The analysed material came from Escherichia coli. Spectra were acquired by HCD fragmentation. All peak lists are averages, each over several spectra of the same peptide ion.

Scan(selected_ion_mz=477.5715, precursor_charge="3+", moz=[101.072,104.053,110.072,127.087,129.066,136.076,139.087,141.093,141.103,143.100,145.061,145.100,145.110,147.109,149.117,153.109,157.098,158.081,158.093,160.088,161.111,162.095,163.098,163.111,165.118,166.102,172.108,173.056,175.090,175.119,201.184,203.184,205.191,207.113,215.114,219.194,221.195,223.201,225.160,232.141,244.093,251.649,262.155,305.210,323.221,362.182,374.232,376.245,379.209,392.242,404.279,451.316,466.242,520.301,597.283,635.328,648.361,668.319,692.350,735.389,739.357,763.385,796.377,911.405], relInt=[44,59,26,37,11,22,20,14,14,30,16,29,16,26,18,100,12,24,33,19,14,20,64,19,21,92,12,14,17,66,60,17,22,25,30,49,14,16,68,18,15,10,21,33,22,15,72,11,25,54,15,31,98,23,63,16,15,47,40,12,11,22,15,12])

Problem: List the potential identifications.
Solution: [+304.2054]-SQN[+0.9840]GAAMSFGR (99%)

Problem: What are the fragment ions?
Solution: {"466.242": "y4", "175.119": "y1", "597.283": "y5", "104.053": "imm M", "392.242": "b1", "668.319": "y6", "101.072": "imm Q", "692.350": "b4", "305.210": "tag ion", "158.093": "y1-NH3", "215.114": "y2-NH3", "379.209": "y3", "520.301": "b2", "763.385": "b5", "232.141": "y2", "635.328": "b3", "796.377": "y8", "362.182": "y3-NH3", "244.093": "int(N[+0.9840]GA)", "911.405": "y9", "735.389": "a5", "739.357": "y7"}